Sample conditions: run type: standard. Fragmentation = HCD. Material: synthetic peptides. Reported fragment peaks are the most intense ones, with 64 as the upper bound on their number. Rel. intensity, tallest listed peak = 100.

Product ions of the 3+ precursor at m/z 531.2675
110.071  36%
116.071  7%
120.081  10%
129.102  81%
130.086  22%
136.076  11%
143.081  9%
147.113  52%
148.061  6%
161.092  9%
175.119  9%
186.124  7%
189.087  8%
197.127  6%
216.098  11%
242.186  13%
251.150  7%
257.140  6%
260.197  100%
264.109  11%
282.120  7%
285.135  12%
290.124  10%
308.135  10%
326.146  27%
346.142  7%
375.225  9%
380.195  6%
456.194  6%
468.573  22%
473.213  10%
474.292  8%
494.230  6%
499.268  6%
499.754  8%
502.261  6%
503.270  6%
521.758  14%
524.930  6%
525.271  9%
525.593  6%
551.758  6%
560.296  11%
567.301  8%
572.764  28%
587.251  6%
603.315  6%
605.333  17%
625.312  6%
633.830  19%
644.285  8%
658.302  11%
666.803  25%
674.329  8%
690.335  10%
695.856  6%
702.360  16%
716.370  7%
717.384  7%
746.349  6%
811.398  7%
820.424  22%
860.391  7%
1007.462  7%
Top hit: STHFNGKSQMVDLK
Match confidence: 0.99
Modified residues: none
Formula: C68H110N20O22S
Error: -1.1 ppm
Matched intensity: 72%
Measured neutral mass: 1590.781 Da
Residues whose order the peaks leave open: S8-Q9
Explained peaks: 147.11: y1 +K, 260.20: y2 +L, 375.23: y3 +D, 474.29: y4 +V, 605.33: y5 +M, 820.42: y7 +SQ, 503.27: y9++ +GK, 560.30: y10++ +N, 633.83: y11++ +F, 702.36: y12++ +H, 468.57: y12+++, 502.26: y13+++ +T, 189.09: b2 +ST, 326.15: b3 +H, 473.21: b4 +F, 587.25: b5 +N, 644.29: b6 +G, 494.23: b9++ +KSQ, 666.80: b12++ +MVD, 129.10: y1-H2O, 130.09: y1-NH3, 242.19: y2-H2O, 716.37: y6-NH3, 625.31: y11-NH3++, 308.14: b3-H2O, 161.09: a2, 525.27: precursor-H2O+++, 525.59: precursor-NH3+++, 186.12: int(GK), 216.10: int(SQ), 257.14: int(HF-CO), 285.14: int(HF), 346.14: int(MVD), 110.07: immonium H, 120.08: immonium F